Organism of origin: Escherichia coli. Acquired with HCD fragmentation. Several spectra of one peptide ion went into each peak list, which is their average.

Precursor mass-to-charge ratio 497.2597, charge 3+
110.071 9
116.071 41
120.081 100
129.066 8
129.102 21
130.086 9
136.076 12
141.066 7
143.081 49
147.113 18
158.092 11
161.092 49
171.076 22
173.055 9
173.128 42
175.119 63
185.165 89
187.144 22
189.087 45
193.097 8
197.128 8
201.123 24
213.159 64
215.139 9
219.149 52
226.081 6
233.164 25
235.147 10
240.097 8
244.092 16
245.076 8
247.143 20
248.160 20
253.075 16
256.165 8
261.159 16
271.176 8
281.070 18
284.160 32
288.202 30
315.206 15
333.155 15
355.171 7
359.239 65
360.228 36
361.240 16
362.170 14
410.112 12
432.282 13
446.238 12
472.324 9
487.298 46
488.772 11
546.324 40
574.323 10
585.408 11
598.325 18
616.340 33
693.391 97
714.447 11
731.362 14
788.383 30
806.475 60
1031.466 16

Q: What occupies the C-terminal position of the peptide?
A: Arginine, i.e. R.

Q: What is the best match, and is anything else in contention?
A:
1) VLFVDQGDEQALR (very strong)

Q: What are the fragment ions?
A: 120.081 [Imm-F], 158.092 [y1-NH3], 175.119 [y1], 185.165 [a2], 213.159 [b2], 271.176 [y2-NH3], 288.202 [y2], 359.239 [y3], 360.228 [b3], 362.170 [internal FVD], 487.298 [y4], 546.324 [a5], 574.323 [b5], 598.325 [y5-H2O], 616.340 [y5], 731.362 [y6], 788.383 [y7], 1031.466 [y9]

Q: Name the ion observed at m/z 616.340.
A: m/z 616.340 is labelled y5, which refers to the last 5 residues (EQALR), charge 1+.

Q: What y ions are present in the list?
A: y1, y2, y3, y4, y5, y6, y7 and y9.